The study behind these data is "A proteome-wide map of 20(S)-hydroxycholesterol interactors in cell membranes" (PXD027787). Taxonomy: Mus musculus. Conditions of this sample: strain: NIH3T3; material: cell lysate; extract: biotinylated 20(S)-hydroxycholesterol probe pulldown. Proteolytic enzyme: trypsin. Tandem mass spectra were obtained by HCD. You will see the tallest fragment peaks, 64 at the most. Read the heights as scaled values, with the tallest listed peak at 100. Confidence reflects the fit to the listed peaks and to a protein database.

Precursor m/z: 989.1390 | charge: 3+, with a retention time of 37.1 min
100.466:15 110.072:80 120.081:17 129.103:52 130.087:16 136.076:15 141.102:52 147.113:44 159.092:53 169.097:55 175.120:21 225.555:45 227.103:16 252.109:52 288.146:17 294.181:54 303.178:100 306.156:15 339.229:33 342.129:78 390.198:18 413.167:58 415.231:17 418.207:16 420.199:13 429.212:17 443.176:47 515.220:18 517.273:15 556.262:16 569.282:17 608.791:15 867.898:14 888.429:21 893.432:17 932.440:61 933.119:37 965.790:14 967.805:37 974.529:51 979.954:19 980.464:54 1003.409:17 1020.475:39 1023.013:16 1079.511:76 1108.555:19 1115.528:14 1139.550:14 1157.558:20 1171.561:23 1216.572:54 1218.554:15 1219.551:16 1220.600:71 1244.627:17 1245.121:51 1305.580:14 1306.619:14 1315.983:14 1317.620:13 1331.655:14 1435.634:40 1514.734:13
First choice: APHNGFLSLAGDNTGPVTHFTQADVDAGR, probability 90%
Mass error: -5.5 ppm; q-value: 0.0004; Observed mass: 2964.395 Da; Stretches of unproven order: A1-P2, G5-D12, N13-V17, T21-D24, A27-G28
Assignments:
100.466 15 ?
110.072 80 immonium H
120.081 17 immonium F
129.103 52 ?
130.087 16 ?
136.076 15 ?
141.102 52 a2
147.113 44 ?
159.092 53 ?
169.097 55 b2
175.120 21 y1
225.555 45 ?
227.103 16 ?
252.109 52 ?
288.146 17 b3-H2O
294.181 54 ?
303.178 100 y3
306.156 15 b3
339.229 33 ?
342.129 78 ?
390.198 18 ?
413.167 58 ?
415.231 17 ?
418.207 16 y4
420.199 13 b4
429.212 17 ?
443.176 47 ?
515.220 18 ?
517.273 15 y5
556.262 16 ?
569.282 17 ?
608.791 15 y11^2+
867.898 14 ?
888.429 21 ?
893.432 17 y17^2+
932.440 61 y9
933.119 37 y27^3+
965.790 14 ?
967.805 37 ?
974.529 51 ?
979.954 19 ?
980.464 54 ?
1003.409 17 ?
1020.475 39 ?
1023.013 16 ?
1079.511 76 y10
1108.555 19 ?
1115.528 14 ?
1139.550 14 ?
1157.558 20 ?
1171.561 23 ?
1216.572 54 y11
1218.554 15 ?
1219.551 16 ?
1220.600 71 ?
1244.627 17 ?
1245.121 51 ?
1305.580 14 ?
1306.619 14 ?
1315.983 14 ?
1317.620 13 y12
1331.655 14 ?
1435.634 40 ?
1514.734 13 ?